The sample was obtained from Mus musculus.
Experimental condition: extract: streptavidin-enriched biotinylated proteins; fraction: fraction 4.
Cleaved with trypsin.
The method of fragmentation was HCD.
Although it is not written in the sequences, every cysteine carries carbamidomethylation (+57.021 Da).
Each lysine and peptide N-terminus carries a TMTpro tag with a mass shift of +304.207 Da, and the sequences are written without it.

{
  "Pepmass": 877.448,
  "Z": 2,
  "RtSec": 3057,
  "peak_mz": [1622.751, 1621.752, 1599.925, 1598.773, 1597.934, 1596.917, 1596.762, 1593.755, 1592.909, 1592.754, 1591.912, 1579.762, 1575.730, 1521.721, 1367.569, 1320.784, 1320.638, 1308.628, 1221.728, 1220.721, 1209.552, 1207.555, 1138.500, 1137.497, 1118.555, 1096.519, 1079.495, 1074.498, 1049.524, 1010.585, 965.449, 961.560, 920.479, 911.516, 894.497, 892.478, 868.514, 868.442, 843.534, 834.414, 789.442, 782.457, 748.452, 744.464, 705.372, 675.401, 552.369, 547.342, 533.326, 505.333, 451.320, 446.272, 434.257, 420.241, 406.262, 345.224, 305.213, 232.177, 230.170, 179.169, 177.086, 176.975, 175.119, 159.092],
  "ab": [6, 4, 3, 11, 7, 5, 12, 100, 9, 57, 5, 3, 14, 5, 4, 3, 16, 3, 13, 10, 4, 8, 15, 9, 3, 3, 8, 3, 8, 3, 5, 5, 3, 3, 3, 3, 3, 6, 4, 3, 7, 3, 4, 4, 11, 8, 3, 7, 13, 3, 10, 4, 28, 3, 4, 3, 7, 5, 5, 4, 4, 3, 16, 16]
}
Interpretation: ELQNMECVTAVR (near certain, 99%)
Modified residues: only the fixed ones
Elemental formula: C66[13C]7H125N19[15N]2O24S2
Bonds covered: 10 of 11
Protein match: HECT domain E3 ubiquitin protein ligase 4 (Hectd4, E9Q2E4)
Position in protein: 4252-4263
Precursor neutral mass: 1752.881 Da
Fragment ions: 175.12 [y1+], 345.22 [y3+], 446.27 [y4+], 705.37 [y6+], 834.41 [y7+], 965.45 [y8+], 1079.50 [y9+], 1207.56 [y10+], 1320.64 [y11+], 434.26 [b1+], 547.34 [b2+], 675.40 [b3+], 789.44 [b4+], 920.48 [b5+], 1049.52 [b6+], 1209.55 [b7+], 1308.63 [b8+], 406.26 [a1+], 868.44 [parent-H2O++], 305.21 [tag ion]